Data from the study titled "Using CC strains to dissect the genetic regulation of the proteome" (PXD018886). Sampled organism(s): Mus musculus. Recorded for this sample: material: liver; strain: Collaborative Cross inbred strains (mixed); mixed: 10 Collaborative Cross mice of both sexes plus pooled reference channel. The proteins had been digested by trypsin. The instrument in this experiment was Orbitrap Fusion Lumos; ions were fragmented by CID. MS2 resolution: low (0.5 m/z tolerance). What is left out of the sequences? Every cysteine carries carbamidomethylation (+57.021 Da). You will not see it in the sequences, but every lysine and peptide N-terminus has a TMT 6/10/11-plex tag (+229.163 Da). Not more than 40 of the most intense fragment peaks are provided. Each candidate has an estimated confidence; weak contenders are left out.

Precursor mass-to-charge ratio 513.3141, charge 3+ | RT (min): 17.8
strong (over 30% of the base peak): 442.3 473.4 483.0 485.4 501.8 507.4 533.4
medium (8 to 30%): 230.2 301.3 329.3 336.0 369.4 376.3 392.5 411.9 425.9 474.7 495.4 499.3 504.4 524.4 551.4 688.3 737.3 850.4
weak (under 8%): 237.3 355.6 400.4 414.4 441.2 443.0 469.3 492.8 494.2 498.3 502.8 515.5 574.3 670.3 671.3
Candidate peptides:
* HLAWINTPK: 99%
Modifications: only the fixed ones
Theoretical neutral mass: 1536.9182 Da
Precursor mass error: +1.5 ppm
Matched intensity: 57%
Bonds covered: 6 of 8
Species: Mus musculus
Precursor neutral mass: 1536.920 Da
Order not shown by the fragments: H1-A3
Peak annotations: 237.3 is y2++, 369.4 is b4++, 376.3 is y1, 425.9 is b5++, 473.4 is y2, 483.0 is b6++, 485.4 is y6-H2O++, 494.2 is y6++, 507.4 is precursor-H2O+++, 524.4 is b7-H2O++, 533.4 is b7++, 551.4 is b3, 574.3 is y3, 688.3 is y4, 737.3 is b4, 850.4 is b5